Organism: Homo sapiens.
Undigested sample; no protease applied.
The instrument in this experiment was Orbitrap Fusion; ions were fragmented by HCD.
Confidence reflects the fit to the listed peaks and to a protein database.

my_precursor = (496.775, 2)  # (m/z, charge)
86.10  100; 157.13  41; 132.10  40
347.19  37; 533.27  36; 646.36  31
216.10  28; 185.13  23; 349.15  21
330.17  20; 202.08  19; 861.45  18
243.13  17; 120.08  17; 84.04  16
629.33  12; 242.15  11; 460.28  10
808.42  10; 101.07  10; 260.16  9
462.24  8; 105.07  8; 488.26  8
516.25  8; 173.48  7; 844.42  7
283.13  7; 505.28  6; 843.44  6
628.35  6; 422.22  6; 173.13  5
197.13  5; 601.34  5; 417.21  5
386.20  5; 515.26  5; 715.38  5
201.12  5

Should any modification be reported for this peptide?
No, none.

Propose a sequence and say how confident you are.
ALSNFISQL (99%)

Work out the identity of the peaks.
84.04 → immonium Q-NH3
86.10 → immonium L/I
101.07 → immonium Q
120.08 → immonium F
132.10 → y1
157.13 → a2
173.13 → internal LS-CO
185.13 → b2
201.12 → internal LS
202.08 → internal SN
216.10 → internal SQ
242.15 → y2-H2O
243.13 → y2-NH3
260.16 → y2
330.17 → y3-NH3
347.19 → y3
349.15 → internal SNF
386.20 → b4
460.28 → y4
462.24 → internal LSNF
488.26 → prec-NH3 2+
505.28 → a5
515.26 → b5-H2O
516.25 → b5-NH3
533.27 → b5
628.35 → b6-H2O
629.33 → b6-NH3
646.36 → b6
715.38 → b7-H2O
808.42 → y7
843.44 → b8-H2O
844.42 → b8-NH3
861.45 → b8

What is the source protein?
Protein TASOR (TASOR, Q9UK61), residues 1204 to 1212.

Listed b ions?
b2, b4, b5, b6 and b8.

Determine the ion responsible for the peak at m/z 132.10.
m/z 132.10 corresponds to y1, i.e. the last residue (L), charge 1+.

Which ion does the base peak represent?
The annotation at m/z 86.10 is immonium L/I, which stands for the immonium ion of leucine or isoleucine.